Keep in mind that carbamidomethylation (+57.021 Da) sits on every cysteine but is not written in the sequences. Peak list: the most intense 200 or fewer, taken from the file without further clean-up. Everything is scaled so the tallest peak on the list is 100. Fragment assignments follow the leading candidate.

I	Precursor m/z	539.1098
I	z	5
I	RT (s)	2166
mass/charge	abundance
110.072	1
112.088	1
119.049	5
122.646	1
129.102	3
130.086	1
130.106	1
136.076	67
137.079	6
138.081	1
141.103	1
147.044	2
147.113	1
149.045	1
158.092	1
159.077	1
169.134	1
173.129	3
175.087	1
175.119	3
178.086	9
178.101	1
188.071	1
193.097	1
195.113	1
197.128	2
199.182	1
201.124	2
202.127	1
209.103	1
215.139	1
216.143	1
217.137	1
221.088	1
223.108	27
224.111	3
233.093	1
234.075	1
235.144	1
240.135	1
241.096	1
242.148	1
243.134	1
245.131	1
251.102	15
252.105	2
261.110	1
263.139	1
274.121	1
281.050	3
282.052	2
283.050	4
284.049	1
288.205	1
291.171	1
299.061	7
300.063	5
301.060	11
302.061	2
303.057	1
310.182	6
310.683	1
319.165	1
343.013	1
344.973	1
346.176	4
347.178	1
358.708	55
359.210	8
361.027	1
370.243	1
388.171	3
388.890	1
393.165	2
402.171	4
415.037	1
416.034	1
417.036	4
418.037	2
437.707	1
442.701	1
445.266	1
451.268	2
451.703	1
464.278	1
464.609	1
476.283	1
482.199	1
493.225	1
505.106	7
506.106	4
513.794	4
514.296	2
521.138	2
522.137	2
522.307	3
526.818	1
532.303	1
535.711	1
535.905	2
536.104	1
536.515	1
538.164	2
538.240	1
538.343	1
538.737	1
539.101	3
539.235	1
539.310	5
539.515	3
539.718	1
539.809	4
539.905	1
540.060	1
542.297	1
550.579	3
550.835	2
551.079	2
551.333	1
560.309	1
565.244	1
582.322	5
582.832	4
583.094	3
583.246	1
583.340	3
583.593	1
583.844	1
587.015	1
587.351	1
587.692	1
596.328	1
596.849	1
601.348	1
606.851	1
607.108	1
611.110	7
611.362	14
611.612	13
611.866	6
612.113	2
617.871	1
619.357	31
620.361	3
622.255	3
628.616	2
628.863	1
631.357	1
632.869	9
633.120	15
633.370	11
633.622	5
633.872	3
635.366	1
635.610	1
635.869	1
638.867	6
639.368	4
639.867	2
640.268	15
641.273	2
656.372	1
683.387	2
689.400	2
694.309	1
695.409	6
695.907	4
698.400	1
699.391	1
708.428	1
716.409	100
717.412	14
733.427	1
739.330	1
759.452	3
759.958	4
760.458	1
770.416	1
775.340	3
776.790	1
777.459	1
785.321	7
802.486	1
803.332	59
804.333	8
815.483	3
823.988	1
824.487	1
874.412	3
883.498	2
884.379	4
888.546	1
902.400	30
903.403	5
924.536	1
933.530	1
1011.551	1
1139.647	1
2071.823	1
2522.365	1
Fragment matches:
y1	175.119
y4	476.283
y6	733.427
y7++	445.266
y8++	513.794
y9++	582.322
y10++	638.867
y11++	695.409
y12++	759.452
y14+++	587.015
y19+++	776.790
b2	251.102
b4	493.225
y1-NH3	158.092
b2-H2O	233.093
b3-H2O	346.176
a2	223.108
internal-LQK	370.243
imm. H	110.072
imm. R-NH3	112.088
imm. Y	136.076
imm. Y M+1	137.079
imm. Y M+2	138.081
a2 M+1	224.111
b2 M+1	252.105
b3-H2O M+1	347.178
y8++ M+1	514.296
y14+++ M+1	587.351
y10++ M+1	639.368
y10++ M+2	639.867
y11++ M+1	695.907
y12++ M+1	759.958
y12++ M+2	760.458
Interpretation: YSLEQRGVLQKLIHHRKETLSR (0.90)
Modified residues: none; Formula: C118H199N39O33; Mass error: +1.2 ppm; Explained intensity: 21%; Bond coverage: 13 of 21; Source protein: NCK-interacting protein with SH3 domain (NCKIPSD, Q9NZQ3); Location: 85-106; Taxon: Homo sapiens

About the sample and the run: Sample origin: Homo sapiens. The proteins had been digested by trypsin. Fragmentation = HCD.